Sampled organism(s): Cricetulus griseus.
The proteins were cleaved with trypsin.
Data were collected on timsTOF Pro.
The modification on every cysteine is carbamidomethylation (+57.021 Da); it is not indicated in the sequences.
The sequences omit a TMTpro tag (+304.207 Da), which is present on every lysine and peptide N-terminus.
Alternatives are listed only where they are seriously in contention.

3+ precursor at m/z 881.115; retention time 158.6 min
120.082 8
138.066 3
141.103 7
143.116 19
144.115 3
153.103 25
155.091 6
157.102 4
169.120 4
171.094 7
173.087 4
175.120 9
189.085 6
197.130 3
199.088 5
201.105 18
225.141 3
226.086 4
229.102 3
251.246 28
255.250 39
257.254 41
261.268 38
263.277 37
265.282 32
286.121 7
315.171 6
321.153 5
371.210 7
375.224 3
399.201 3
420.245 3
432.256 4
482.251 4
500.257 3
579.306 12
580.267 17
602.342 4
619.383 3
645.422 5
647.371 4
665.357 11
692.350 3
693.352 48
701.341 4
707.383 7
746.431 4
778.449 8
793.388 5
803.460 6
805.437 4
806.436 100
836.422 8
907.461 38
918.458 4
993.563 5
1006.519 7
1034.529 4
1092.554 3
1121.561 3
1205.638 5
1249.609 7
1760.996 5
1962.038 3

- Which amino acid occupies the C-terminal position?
  R (arginine).

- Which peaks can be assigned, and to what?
  b(4) = 806.436 | b(3) = 693.352 | y(8) = 907.461 | b(2) = 580.267 | a(3) = 665.357 | y(1) = 175.120 | immonium F = 120.082 | y(7) = 836.422 | y(6) = 707.383 | y(11) = 1249.609 | y(9) = 1006.519 | int. PMG = 286.121 | b(6) = 1034.529 | y(4) = 432.256 | y(17)^2 = 918.458 | b(1) = 420.245 | int. IPMG = 399.201

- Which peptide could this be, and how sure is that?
  DCLIPMGITSENVAEQFGISR
Confidence: 0.99

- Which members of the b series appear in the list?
  b1, b2, b3, b4 and b6.

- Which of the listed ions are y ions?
  y1, y4, y6, y7, y8, y9, y11 and y17.

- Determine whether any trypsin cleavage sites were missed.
  Zero missed sites.